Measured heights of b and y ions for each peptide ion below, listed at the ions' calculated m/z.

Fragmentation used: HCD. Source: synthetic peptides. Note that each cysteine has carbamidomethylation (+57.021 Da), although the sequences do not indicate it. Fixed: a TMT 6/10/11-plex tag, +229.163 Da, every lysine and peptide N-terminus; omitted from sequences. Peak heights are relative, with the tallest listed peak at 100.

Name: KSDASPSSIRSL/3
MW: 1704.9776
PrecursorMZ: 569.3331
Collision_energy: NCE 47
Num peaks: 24
132.102 7 y(1)
219.134 7 y(2)
294.218 4 b(1)^2+
337.734 4 b(2)^2+
375.235 7 y(3)
395.247 100 b(3)^2+
430.766 16 b(4)^2+
474.282 41 b(5)^2+
488.319 5 y(4)
522.808 3 b(6)^2+
566.324 18 b(7)^2+
575.351 4 y(5)
587.428 3 b(1)
609.840 8 b(8)^2+
662.383 9 y(6)
666.382 2 b(9)^2+
759.436 12 y(7)
789.487 7 b(3)
846.468 4 y(8)
860.524 2 b(4)
917.505 17 y(9)
947.556 4 b(5)
1032.532 2 y(10)
1119.564 3 y(11)

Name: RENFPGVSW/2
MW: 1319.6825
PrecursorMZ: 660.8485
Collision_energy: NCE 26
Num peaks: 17
205.097 24 y(1)
292.129 56 y(2)
386.271 5 b(1)
388.716 4 b(4)^2+
391.198 2 y(3)
437.243 11 b(5)^2+
465.753 24 b(6)^2+
515.288 75 b(7)^2+
545.272 36 y(5)
558.804 100 b(8)^2+
629.357 12 b(3)
692.340 8 y(6)
776.425 30 b(4)
806.383 2 y(7)
930.500 11 b(6)
1029.568 41 b(7)
1116.600 15 b(8)

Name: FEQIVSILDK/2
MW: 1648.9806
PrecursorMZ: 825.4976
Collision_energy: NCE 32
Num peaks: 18
376.276 100 y(1)
377.239 20 b(1)
491.303 21 y(2)
506.281 33 b(2)
604.387 30 y(3)
634.340 37 b(3)
717.471 13 y(4)
747.424 54 b(4)
804.503 48 y(5)
846.492 46 b(5)
903.571 45 y(6)
933.524 22 b(6)
1016.655 19 y(7)
1046.608 15 b(7)
1144.714 18 y(8)
1159.692 15 b(8)
1273.756 19 y(9)
1274.719 63 b(9)

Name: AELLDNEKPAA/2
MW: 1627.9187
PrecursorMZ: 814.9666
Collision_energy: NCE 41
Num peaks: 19
161.092 1 y(2)
258.145 10 y(3)
301.207 36 b(1)
430.250 100 b(2)
543.334 56 b(3)
615.403 24 y(4)
656.418 24 b(4)
686.398 14 b(8)^2+
734.924 1 b(9)^2+
744.445 4 y(5)
770.443 4 b(10)^2+
771.445 59 b(5)
858.488 11 y(6)
885.488 19 b(6)
973.515 6 y(7)
1014.531 23 b(7)
1086.599 4 y(8)
1199.683 4 y(9)
1328.726 1 y(10)